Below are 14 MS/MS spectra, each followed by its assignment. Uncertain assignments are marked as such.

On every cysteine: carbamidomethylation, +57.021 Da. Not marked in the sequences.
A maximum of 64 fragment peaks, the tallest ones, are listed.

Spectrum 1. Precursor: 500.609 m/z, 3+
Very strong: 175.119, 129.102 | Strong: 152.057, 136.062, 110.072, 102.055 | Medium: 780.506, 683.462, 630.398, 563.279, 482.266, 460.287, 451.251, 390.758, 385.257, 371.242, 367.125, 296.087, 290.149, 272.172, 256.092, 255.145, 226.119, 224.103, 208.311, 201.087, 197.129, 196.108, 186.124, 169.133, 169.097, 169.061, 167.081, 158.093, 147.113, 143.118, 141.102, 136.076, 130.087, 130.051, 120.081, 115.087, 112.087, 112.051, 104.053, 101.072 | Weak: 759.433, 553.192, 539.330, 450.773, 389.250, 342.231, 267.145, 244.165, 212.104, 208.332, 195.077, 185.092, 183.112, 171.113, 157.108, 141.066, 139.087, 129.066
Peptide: unknown

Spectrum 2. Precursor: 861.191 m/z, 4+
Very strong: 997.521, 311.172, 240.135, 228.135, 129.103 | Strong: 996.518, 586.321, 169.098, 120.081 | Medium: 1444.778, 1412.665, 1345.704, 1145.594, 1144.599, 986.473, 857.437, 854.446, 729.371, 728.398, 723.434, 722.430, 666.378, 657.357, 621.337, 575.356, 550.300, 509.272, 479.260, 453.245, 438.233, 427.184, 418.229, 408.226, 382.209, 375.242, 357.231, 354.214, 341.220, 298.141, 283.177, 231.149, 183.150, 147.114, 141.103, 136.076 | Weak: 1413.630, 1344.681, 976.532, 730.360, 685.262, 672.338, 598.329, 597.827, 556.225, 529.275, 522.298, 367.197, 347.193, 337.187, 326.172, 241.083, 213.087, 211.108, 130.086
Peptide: unknown

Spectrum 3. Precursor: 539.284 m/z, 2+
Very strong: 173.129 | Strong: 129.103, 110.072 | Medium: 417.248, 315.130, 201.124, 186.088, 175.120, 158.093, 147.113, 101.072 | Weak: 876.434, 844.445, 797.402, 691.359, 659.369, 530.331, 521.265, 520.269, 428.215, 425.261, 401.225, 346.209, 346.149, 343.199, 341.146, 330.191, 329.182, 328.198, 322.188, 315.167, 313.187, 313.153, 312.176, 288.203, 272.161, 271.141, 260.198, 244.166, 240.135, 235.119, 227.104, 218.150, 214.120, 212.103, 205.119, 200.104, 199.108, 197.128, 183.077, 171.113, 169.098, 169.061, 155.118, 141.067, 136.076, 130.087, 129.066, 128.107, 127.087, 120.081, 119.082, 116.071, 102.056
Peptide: unknown

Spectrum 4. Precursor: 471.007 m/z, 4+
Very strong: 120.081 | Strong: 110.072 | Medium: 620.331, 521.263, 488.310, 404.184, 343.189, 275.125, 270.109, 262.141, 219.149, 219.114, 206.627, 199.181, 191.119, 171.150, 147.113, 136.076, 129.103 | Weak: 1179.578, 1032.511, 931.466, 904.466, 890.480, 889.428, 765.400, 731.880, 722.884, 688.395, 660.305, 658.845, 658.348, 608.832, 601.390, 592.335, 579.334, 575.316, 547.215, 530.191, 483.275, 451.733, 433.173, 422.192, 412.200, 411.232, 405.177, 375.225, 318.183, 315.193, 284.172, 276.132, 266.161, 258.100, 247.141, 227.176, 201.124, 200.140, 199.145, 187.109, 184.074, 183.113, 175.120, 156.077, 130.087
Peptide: none found

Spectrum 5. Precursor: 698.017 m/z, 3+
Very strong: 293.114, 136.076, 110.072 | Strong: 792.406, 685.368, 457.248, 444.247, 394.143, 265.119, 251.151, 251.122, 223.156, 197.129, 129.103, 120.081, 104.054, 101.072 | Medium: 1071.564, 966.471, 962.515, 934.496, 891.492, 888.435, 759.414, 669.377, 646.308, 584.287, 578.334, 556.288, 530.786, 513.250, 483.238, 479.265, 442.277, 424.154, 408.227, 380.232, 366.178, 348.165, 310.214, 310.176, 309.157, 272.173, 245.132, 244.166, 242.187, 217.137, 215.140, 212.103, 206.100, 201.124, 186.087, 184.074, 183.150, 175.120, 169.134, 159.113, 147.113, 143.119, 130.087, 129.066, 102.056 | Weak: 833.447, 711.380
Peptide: no peptide assigned

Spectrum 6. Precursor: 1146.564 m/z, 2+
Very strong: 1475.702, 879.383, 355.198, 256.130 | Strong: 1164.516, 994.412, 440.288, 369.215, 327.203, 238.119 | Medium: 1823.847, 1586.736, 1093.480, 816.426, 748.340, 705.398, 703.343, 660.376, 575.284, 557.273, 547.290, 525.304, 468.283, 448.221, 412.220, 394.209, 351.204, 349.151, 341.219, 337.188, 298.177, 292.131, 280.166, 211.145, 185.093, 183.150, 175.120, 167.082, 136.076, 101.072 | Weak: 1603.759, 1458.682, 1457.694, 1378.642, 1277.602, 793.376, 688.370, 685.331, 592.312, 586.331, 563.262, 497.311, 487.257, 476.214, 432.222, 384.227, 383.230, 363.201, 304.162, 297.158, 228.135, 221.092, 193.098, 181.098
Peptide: no confident match

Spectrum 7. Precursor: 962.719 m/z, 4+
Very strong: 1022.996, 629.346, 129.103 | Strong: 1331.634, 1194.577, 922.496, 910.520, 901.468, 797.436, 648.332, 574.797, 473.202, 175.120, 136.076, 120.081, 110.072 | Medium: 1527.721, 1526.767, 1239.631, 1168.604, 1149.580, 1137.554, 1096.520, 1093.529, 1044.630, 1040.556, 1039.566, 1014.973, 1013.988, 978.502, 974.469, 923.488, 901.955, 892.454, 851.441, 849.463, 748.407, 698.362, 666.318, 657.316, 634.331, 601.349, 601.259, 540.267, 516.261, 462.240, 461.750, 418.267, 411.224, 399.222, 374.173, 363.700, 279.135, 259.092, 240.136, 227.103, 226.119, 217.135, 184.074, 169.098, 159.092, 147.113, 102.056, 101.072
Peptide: none found

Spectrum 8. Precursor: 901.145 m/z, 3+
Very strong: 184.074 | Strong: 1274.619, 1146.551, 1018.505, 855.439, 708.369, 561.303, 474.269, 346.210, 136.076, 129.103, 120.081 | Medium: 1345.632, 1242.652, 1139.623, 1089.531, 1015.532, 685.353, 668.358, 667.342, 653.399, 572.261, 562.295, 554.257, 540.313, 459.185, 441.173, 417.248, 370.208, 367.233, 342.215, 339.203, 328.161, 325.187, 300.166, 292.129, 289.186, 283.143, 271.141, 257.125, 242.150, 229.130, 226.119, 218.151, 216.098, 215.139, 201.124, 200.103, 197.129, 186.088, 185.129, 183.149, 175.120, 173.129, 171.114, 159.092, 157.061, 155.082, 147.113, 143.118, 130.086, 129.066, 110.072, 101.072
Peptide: no confident match

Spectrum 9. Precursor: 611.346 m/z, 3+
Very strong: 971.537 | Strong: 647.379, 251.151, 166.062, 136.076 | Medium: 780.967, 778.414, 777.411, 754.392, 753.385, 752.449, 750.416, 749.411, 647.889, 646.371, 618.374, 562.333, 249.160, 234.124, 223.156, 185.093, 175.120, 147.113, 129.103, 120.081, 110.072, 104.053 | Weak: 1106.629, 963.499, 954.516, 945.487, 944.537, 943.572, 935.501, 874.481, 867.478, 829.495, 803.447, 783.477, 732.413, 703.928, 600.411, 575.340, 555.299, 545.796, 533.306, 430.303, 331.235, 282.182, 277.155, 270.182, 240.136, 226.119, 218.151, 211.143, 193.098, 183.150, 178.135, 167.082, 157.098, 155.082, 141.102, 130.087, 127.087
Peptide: SSPGPLAVPSRPVTPTLR
Est. probability: 0.90
Theoretical neutral mass: 1831.0316 Da; Bonds covered: 8 of 17; From protein: alpha-1,3-glucan synthase (NCU08132, Q7S4J9); Residues: 1686-1703
Marked peaks: 175.120 -> y1 | 783.477 -> y7 | 562.333 -> y10 2+ | 647.379 -> y12 2+ | 703.928 -> y13 2+ | 752.449 -> y14 2+ | 780.967 -> y15 2+ | 829.495 -> y16 2+ | 1106.629 -> y10-NH3

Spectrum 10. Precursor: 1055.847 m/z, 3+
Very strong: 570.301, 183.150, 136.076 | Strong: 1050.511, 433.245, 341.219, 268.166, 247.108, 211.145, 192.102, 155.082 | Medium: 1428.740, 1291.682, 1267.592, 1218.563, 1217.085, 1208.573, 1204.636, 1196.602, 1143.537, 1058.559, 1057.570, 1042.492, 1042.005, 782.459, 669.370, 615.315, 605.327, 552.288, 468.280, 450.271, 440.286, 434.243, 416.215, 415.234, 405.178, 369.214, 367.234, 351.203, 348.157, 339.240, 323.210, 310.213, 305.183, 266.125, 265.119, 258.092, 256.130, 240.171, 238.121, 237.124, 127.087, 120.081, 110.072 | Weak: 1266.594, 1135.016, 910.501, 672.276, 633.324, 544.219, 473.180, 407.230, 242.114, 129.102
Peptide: unidentified

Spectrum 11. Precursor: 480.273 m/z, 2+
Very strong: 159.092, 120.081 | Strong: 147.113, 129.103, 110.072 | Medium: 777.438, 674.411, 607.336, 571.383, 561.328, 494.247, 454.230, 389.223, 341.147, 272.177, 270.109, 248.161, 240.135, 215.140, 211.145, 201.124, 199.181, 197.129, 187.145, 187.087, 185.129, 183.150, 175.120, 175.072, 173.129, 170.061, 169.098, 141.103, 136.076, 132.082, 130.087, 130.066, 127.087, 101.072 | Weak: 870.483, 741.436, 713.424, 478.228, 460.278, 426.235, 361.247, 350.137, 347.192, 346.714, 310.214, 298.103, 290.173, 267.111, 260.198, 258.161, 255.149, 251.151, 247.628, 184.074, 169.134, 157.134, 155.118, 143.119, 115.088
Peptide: EGVIAEITK
Est. probability: 0.85
Also possible: other, 0.15
Theoretical neutral mass: 958.5335 Da; Bonds covered: 5 of 8; From protein: HECT-type E3 ubiquitin transferase (NCU09866, V5IM79); Residues: 822-830
Marked peaks: 147.113 -> y1 | 248.161 -> y2 | 361.247 -> y3 | 561.328 -> y5 | 674.411 -> y6 | 129.103 -> y1-H2O | 130.087 -> y1-NH3

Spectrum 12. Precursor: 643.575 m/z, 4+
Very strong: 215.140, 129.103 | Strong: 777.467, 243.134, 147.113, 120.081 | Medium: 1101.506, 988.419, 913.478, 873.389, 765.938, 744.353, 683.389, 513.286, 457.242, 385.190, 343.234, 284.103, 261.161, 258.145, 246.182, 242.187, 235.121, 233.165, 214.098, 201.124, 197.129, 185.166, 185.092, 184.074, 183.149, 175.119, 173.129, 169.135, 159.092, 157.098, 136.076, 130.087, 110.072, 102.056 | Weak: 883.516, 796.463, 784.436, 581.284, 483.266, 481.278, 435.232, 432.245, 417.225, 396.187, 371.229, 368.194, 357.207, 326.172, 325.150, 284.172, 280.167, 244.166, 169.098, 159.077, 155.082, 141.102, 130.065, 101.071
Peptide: unassigned

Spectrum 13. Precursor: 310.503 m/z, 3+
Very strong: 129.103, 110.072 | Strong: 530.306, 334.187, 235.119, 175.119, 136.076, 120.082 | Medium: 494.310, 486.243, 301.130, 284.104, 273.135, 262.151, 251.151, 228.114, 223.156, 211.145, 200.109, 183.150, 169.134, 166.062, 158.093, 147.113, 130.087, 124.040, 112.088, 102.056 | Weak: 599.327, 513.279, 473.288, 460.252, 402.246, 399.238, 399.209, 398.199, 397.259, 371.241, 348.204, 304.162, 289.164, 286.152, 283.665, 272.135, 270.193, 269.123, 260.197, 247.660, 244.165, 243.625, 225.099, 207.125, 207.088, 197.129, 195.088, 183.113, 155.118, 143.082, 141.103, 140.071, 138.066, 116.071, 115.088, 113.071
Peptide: VYHGALNR
Est. probability: 0.98
Theoretical neutral mass: 928.4879 Da; Bonds covered: 6 of 7; From protein: Peptide chain release factor 3 (NCU07021, Q7S9B4); Residues: 408-415
Marked peaks: 175.119 -> y1 | 289.164 -> y2 | 402.246 -> y3 | 473.288 -> y4 | 530.306 -> y5 | 334.187 -> y6 2+ | 158.093 -> y1-NH3 | 272.135 -> y2-NH3 | 513.279 -> y5-NH3 | 110.072 -> Imm-H | 112.088 -> Imm-R-NH3 | 136.076 -> Imm-Y

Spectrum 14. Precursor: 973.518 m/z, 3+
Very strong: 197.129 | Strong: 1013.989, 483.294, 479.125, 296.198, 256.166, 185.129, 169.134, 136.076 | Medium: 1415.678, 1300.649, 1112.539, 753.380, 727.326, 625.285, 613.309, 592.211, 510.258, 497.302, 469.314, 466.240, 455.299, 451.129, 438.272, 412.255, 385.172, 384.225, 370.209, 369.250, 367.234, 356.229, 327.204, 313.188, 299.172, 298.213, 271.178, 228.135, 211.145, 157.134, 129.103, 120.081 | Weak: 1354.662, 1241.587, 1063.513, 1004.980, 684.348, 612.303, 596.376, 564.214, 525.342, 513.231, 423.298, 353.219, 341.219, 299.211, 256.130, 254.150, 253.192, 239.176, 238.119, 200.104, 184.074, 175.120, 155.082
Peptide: unknown

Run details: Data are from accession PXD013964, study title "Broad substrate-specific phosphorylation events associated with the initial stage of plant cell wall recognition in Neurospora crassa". The sample is from Neurospora crassa. Digest: trypsin. Recorded on Q Exactive.